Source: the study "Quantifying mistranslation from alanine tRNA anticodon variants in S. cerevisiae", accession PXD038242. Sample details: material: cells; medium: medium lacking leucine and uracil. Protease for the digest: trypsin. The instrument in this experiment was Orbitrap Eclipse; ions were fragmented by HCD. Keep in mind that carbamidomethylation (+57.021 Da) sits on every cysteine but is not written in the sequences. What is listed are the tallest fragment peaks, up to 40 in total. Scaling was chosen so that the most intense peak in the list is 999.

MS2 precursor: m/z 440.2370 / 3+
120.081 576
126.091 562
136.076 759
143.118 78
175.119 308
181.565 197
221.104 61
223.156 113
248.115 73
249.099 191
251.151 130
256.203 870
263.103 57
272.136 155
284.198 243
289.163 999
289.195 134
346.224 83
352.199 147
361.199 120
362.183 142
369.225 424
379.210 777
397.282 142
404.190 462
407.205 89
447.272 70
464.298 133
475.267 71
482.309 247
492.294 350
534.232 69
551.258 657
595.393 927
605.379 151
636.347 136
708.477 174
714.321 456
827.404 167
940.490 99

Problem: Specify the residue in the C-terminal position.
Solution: R = arginine.

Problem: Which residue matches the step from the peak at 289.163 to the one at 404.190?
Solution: Observed 115.027, residue mass 115.027, matched to aspartate (D).

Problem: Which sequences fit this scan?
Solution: LQHILYFDNR (prob. 99%)

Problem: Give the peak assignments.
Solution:
- imm(F), 120.08
- imm(Y), 136.08
- y1, 175.12
- HI-CO internal, 223.16
- HI internal, 251.15
- FD internal, 263.10
- y2-NH3, 272.14
- y2, 289.16
- b3-H2O, 361.20
- b3-NH3, 362.18
- b3, 379.21
- y3, 404.19
- a4, 464.30
- b4-NH3, 475.27
- b4, 492.29
- y4-NH3, 534.23
- y4, 551.26
- b5, 605.38
- y5, 714.32
- y6, 827.40
- y7, 940.49

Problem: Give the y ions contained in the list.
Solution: y1, y2, y3, y4, y5, y6 and y7.